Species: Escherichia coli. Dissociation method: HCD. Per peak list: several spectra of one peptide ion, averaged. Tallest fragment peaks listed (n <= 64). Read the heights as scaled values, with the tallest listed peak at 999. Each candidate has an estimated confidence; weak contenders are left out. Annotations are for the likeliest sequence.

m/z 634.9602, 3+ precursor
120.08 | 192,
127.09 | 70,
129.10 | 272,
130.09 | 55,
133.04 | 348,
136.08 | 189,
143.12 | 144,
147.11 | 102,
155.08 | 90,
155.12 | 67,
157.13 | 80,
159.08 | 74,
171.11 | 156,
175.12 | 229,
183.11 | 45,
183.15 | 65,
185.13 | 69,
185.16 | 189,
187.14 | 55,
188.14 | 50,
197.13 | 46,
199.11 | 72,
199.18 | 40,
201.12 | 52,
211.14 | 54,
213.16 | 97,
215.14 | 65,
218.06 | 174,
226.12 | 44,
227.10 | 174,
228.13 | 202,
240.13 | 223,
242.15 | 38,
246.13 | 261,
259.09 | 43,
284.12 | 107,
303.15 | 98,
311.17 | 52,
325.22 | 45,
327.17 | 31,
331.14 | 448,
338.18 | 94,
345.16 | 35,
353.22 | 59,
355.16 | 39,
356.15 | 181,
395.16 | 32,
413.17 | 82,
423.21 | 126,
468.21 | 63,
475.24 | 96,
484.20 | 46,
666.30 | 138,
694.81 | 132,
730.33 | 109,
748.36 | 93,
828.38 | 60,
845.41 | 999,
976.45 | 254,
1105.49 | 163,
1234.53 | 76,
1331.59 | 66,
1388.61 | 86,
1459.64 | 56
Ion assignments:
m/z 845.41: y6
m/z 331.14: b3
m/z 133.04: immonium C(cam)
m/z 976.45: y7
m/z 175.12: y1
m/z 136.08: immonium Y
m/z 356.15: internal PEE
m/z 218.06: internal GC(cam)
m/z 227.10: internal PE
m/z 1105.49: y8
m/z 171.11: b2
m/z 143.12: a2
m/z 666.30: y10(2+)
m/z 694.81: y11(2+)
m/z 423.21: y6(2+)
m/z 730.33: y12(2+)
m/z 284.12: internal GPE
m/z 303.15: a3
m/z 475.24: y3
m/z 338.18: y2
m/z 748.36: y5
m/z 155.08: internal GP
m/z 1388.61: y11
m/z 413.17: internal GPEE
m/z 157.13: internal IA-CO
m/z 1234.53: y9
m/z 199.11: internal PE-CO
m/z 127.09: internal GP-CO
m/z 185.13: internal IA
m/z 1331.59: y10
m/z 183.15: internal PL-CO
m/z 828.38: y6-NH3
m/z 1459.64: y12
m/z 211.14: internal PL
m/z 226.12: internal AGP
m/z 259.09: internal EE
m/z 355.16: internal AGPE
m/z 242.15: internal IAG
m/z 345.16: internal C(cam)IA
Potential peptides: {"IGC(cam)IAGPEEMPLC(cam)HYR": "confident"}
Bond coverage: 13 of 15
Protein match: HTH-type transcriptional repressor CytR (cytR, P0ACN7)
Organism: Escherichia coli
Residues whose order the peaks leave open: I1-G2, L12-C13